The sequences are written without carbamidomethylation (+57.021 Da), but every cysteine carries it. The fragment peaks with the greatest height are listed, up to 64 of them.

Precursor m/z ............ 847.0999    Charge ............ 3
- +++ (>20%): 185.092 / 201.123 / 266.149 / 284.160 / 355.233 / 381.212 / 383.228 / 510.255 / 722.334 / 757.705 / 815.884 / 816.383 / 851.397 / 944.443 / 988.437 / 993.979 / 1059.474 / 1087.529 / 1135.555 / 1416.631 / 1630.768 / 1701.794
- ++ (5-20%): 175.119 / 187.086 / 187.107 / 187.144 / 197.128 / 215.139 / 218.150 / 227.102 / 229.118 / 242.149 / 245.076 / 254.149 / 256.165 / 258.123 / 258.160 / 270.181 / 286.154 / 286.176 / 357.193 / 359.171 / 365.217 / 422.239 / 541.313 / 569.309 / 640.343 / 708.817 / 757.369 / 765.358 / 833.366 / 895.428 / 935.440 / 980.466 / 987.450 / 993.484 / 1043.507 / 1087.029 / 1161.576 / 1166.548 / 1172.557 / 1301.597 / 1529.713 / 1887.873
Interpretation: VGIPSVVWATIDELAHQ(+0.98)PDEYAK
Confidence: probable
PTMs: deamidation on Q17
Calculated monoisotopic mass: 2538.2642 Da
Precursor mass error: +5.4 ppm
Cleavages seen: 17 of 22
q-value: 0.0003
Source protein: Succinyl-diaminopimelate desuccinylase (COPRO5265_0246, B5Y767)
Protein's organism: Coprothermobacter proteolyticus
Identified fragments:
  185.09 internal PS
  187.11 internal SV
  187.14 internal TI-CO
  197.13 internal TI-H2O
  201.12 y2-NH3
  215.14 internal TI
  218.15 y2
  227.10 internal Q(+0.98)P
  229.12 internal ID
  245.08 internal DE
  258.12 internal WA
  258.16 internal VW-CO
  266.15 internal PSV-H2O
  270.18 b3
  284.16 internal PSV
  286.15 internal VW
  286.18 internal SVV
  357.19 internal VWA
  359.17 internal WAT
  381.21 y3
  383.23 internal PSVV
  510.26 y4
  569.31 internal PSVVW
  640.34 internal PSVVWA
  708.82 y12(2+)
  722.33 y6
  757.37 y20(3+)
  765.36 y13(2+)
  815.88 y14(2+)
  816.38 y14(2+) M+1
  833.37 y7-H2O
  851.40 y15(2+)
  935.44 y16-H2O(2+)
  944.44 y16(2+)
  988.44 y8
  993.98 y17(2+)
  1043.51 y18(2+)
  1059.47 y9
  1087.03 y19(2+)
  1087.53 y19(2+) M+1
  1135.56 y20(2+)
  1161.58 b21(2+)
  1172.56 y10
  1301.60 y11
  1416.63 y12
  1529.71 y13
  1630.77 y14
  1701.79 y15
  1887.87 y16

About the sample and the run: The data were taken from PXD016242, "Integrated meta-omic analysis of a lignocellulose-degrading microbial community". Proteolytic enzyme: trypsin. Fragmentation was carried out by HCD, with Q Exactive as the instrument.